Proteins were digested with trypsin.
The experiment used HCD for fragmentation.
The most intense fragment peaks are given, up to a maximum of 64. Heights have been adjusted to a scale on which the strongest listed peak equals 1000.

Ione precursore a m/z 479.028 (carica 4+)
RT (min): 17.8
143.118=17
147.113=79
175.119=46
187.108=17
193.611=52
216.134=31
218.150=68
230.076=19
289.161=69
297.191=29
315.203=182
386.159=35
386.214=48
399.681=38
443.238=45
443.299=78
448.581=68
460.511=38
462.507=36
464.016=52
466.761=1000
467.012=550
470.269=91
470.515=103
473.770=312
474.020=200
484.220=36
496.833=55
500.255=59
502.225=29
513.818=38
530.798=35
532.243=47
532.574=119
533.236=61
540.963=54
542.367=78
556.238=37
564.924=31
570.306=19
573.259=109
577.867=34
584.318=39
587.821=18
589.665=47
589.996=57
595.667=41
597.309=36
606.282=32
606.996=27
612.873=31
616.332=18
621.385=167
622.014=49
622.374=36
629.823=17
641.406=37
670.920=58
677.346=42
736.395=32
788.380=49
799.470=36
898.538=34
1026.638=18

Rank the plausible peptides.
KNDGSAVSKKENIVKPAK
Probability: 99%
Runners-up: none found

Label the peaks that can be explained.
147.113 → y1
218.150 → y2
315.203 → y3
443.299 → y4
542.367 → y5
898.538 → y8
1026.638 → y9
513.818 → y9²⁺
577.867 → y10²⁺
621.385 → y11²⁺
670.920 → y12²⁺
595.667 → y17³⁺
502.225 → b5
573.259 → b6
629.823 → b12²⁺
589.665 → b17³⁺
297.191 → y3-H2O
612.873 → y11-NH3²⁺
484.220 → b5-H2O
556.238 → b6-NH3
589.996 → b17³⁺ isotope

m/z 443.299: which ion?
The ion y4 gives the peak at m/z 443.299; it corresponds to the last 4 residues (KPAK), charge 1+.

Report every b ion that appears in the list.
b5, b6, b12 and b17.